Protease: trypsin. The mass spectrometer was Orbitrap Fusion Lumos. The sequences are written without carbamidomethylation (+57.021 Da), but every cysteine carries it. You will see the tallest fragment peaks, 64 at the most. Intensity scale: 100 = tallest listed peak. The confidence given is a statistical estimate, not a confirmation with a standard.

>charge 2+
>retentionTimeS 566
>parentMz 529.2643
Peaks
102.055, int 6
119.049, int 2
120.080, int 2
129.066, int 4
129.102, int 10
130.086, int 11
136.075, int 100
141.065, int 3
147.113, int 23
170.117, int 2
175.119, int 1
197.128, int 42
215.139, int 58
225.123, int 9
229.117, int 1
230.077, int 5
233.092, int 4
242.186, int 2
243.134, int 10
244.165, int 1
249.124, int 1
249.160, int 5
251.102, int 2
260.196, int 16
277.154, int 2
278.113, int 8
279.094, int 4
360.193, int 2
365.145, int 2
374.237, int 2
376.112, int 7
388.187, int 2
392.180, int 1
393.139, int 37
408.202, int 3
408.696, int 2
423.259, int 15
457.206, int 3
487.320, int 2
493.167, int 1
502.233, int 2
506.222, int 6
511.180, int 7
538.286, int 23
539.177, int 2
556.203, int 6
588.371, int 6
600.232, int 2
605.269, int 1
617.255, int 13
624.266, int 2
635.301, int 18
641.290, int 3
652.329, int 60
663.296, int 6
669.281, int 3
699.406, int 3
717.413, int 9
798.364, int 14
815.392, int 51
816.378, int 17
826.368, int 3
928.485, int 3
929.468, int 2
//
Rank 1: ELYNDYLK
Conf.: confident, 99%
Next best: none
Elemental formula: C49H72N10O16
Labelled peaks: 102.06 a1, 129.10 y1-H2O, 130.09 y1-NH3, 136.08 imm(Y), 147.11 y1, 215.14 a2, 225.12 b2-H2O, 230.08 int. ND, 242.19 y2-H2O, 243.13 b2, 249.16 int. LY-CO, 260.20 y2, 277.15 int. LY, 278.11 int. YN, 388.19 b3-H2O, 392.18 int. DYL, 393.14 int. YND, 408.20 y6++, 423.26 y3, 502.23 b4-H2O, 506.22 int. LYND, 538.29 y4, 556.20 int. YNDY, 617.26 b5-H2O, 635.30 y5-NH3, 652.33 y5, 798.36 y6-NH3, 815.39 y6, 928.49 y7